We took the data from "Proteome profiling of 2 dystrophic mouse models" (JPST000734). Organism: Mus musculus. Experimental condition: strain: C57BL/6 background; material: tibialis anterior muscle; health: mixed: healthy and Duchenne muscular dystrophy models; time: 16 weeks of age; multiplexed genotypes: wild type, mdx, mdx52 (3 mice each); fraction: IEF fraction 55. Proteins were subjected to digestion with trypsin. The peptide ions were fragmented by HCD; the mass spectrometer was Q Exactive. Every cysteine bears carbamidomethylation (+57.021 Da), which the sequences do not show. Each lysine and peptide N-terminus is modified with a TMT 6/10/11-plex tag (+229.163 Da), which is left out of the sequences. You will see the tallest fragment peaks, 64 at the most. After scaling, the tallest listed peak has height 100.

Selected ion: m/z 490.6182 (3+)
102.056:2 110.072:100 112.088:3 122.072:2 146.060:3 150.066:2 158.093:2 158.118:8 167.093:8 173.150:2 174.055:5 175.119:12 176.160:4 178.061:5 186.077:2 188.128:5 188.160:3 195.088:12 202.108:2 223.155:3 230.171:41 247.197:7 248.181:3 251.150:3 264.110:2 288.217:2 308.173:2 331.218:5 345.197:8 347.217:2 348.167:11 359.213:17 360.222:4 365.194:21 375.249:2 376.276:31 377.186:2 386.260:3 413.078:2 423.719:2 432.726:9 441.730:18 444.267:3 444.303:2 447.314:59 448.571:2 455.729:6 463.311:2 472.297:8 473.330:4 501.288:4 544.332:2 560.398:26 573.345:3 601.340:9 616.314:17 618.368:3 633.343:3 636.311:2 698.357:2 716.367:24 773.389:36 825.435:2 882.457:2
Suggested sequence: ELEDGHLAK
Chance of being right: 99%
Modified residues: only the fixed ones
Elemental formula: C59[13C]8H110N14[15N]2O20
Explained intensity: 66%
Bonds covered: 8 of 8
Protein: Nuclear valosin-containing protein-like (Nvl, Q9DBY8)
Neutral mass: 1468.833 Da
Assigned peaks:
  376.276 y1 +K
  447.314 y2 +A
  560.398 y3 +L
  359.213 b1 +E
  472.297 b2 +L
  601.340 b3 +E
  716.367 b4 +D
  773.389 b5 +G
  455.729 b6(2+) +H
  698.357 b4-18
  331.218 a1
  444.303 a2
  573.345 a3
  167.093 internal-GH-28
  195.088 internal-GH
  223.155 internal-HL-28
  251.150 internal-HL
  308.173 internal-GHL
  102.056 Imm-E
  110.072 Imm-H
  230.171 intact tag